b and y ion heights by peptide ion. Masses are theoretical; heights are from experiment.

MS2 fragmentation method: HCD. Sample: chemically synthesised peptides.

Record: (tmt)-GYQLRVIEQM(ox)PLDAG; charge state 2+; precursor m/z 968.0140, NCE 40
147.076 80 y2
262.103 50 y3
287.192 210 b1
450.255 190 b2
472.240 140 y5
530.329 130 b7^2+
578.314 440 b3
594.851 849 b8^2+
658.880 999 b9^2+
691.398 240 b4
732.398 70 b10^2+
847.499 90 b5
946.567 60 b6
1059.651 60 b7
1188.694 330 b8
1316.752 220 b9

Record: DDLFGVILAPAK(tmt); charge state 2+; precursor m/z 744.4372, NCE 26
344.145 50 b3
376.276 50 y1
491.214 30 b4
544.366 999 y3
548.235 80 b5
615.403 440 y4
647.304 230 b6
728.487 340 y5
760.388 130 b7
841.571 310 y6
873.472 80 b8
940.639 10 y7
944.509 90 b9
997.661 80 y8

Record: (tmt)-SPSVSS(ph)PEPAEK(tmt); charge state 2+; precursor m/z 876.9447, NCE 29
317.202 539 b1
376.276 360 y1
501.287 80 b3
505.318 70 y2
600.355 260 b4
673.408 739 y4
687.387 120 b5
718.847 100 y11^2+
899.504 999 y6
1080.481 130 b8
1153.534 60 y8
1436.687 80 y11

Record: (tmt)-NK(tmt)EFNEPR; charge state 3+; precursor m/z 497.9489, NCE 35
175.119 190 y1
272.172 789 y2
344.213 10 b1
351.239 30 b2^2+
401.214 10 y3
415.760 100 b3^2+
489.295 40 b4^2+
515.257 10 y4
546.316 220 b5^2+
574.817 20 y7^2+
610.837 999 b6^2+
659.364 60 b7^2+
662.326 30 y5
791.368 10 y6

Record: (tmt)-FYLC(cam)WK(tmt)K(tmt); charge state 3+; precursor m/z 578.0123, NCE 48
367.270 40 y2^2+
376.276 669 y1
377.239 999 b1
460.310 40 y3^2+
540.302 659 b2
596.867 40 y5^2+
653.386 260 b3
678.399 40 y6^2+
733.534 60 y2
813.417 170 b4
919.613 20 y3
999.496 30 b5
1079.644 40 y4

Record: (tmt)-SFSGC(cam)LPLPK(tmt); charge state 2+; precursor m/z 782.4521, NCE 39
317.202 180 b1
376.276 90 y1
464.271 90 b2
473.328 999 y2
551.303 80 b3
586.413 40 y3
608.324 70 b4
683.465 270 y4
768.355 350 b5
796.549 30 y5
881.439 250 b6
978.492 40 b7
1013.602 10 y7
1091.576 90 b8
1100.634 10 y8

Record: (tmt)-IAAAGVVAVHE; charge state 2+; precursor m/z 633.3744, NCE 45
148.060 20 y1
285.119 549 y2
343.254 250 b1
384.188 20 y3
414.291 270 b2
455.225 10 y4
485.328 290 b3
556.366 250 b4
613.387 999 b5
712.456 759 b6
811.524 260 b7
882.561 110 b8

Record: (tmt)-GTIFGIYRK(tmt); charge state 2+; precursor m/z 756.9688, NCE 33
287.192 220 b1
376.276 999 y1
388.239 390 b2
501.323 390 b3
569.335 440 b8^2+
648.392 290 b4
705.413 150 b5
865.546 280 y5
981.561 140 b7
1012.614 310 y6
1125.698 200 y7
1137.662 300 b8

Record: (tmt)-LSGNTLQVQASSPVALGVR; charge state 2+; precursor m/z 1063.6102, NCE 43
175.119 829 y1
331.209 350 y3
343.254 999 b1
430.286 529 b2
444.293 220 y4
487.308 270 b3
515.330 270 y5
601.351 589 b4
702.398 879 b5
711.451 460 y7
798.483 270 y8
815.482 440 b6
885.515 300 y9
943.541 819 b7
956.552 300 y10
1042.609 360 b8
1084.611 320 y11
1170.668 170 b9
1183.679 280 y12
1311.738 290 y13

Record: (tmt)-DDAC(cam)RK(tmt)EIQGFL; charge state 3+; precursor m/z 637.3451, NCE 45
132.102 180 y1
279.170 130 y2
345.197 589 b1
424.200 80 b5^2+
460.224 999 b2
531.261 360 b3
667.350 80 b7^2+
691.292 120 b4
723.892 70 b8^2+
725.906 130 y10^2+
783.419 60 y11^2+
847.393 160 b5

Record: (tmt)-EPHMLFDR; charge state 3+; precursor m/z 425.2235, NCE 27
175.119 220 y1
290.146 30 y2
297.166 999 b3^2+
341.173 30 y5^2+
359.213 589 b1
362.686 270 b4^2+
409.703 180 y6^2+
437.214 340 y3
456.266 230 b2
458.229 410 y7^2+
492.762 10 b6^2+
550.298 579 y4
593.324 280 b3
681.339 480 y5
724.365 10 b4
818.398 20 y6

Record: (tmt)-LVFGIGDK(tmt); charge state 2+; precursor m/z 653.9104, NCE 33
343.254 939 b1
376.276 999 y1
442.323 699 b2
491.303 60 y2
548.324 330 y3
589.391 220 b3
646.413 130 b4
661.408 70 y4
718.430 210 y5
759.497 90 b5
816.518 20 b6
865.498 250 y6
931.545 160 b7
964.567 160 y7